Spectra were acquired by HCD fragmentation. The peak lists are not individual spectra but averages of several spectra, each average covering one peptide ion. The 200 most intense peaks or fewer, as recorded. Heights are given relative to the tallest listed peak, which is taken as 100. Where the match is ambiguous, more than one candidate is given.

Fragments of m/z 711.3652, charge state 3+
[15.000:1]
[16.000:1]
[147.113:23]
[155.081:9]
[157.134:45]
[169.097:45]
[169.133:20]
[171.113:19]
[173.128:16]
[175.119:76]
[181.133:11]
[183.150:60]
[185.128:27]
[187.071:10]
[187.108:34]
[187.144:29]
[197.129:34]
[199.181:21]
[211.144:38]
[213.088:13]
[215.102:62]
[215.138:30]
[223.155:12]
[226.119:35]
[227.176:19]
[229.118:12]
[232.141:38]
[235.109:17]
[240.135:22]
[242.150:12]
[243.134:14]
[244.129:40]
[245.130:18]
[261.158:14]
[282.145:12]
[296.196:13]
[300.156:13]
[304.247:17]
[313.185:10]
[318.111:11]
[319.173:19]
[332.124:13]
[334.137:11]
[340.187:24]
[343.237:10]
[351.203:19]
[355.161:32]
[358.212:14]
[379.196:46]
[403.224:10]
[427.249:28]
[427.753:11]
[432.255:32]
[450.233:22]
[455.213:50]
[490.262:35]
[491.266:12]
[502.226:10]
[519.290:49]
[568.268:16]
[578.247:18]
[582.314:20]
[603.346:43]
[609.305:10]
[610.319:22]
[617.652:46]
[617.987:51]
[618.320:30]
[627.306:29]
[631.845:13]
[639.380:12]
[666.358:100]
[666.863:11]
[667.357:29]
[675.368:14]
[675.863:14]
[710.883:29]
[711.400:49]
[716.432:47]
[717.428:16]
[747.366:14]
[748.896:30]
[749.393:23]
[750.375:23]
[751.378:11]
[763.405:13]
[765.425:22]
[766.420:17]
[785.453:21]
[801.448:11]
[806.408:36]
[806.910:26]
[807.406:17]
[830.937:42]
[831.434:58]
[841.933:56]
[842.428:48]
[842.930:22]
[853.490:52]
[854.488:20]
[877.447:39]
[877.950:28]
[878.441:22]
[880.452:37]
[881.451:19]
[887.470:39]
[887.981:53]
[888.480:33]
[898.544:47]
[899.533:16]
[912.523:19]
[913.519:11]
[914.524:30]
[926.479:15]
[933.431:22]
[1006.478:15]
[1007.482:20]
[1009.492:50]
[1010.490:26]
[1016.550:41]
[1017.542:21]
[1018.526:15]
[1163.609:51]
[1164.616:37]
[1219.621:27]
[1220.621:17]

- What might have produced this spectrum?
  E(-18.01)GLPAADFSVFYHLISIDR
Estimated probability: 0.99

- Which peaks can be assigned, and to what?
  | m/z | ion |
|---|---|
| 666.358 | y11-H2O 2+ |
| 175.119 | y1 |
| 841.933 | y14 2+ |
| 853.490 | y7 |
| 617.987 | y16 3+ isotope |
| 1163.609 | y9 |
| 842.428 | y14 2+ isotope |
| 716.432 | y6 |
| 379.196 | b4 |
| 617.652 | y16 3+ |
| 603.346 | y5 |
| 1016.550 | y8 |
| 877.447 | y15 2+ |
| 1164.616 | y9 isotope |
| 806.408 | y13 2+ |
| 490.262 | y4 |
| 355.161 | int(PAAD) |
| 618.320 | y16 3+ 2nd isotope |
| 748.896 | y12 2+ |
| 427.249 | y7 2+ |
| 877.950 | y15 2+ isotope |
| 806.910 | y13 2+ isotope |
| 749.393 | y12 2+ isotope |
| 878.441 | y15 2+ 2nd isotope |
| 450.233 | b5 |
| 240.135 | int(PAA) |
| 842.930 | y14 2+ 2nd isotope |
| 1017.542 | y8 isotope |
| 854.488 | y7 isotope |
| 582.314 | y9 2+ |
| 351.203 | a4 |
| 807.406 | y13 2+ 2nd isotope |
| 717.428 | y6 isotope |
| 675.368 | y11 2+ |
| 675.863 | y11 2+ isotope |
| 631.845 | y10 2+ |
| 282.145 | b3 |
| 491.266 | y4 isotope |
| 334.137 | int(ADF) |
| 427.753 | y7 2+ isotope |
| 666.863 | y11-H2O 2+ isotope |
| 502.226 | int(PAADF) |
| 403.224 | y3 |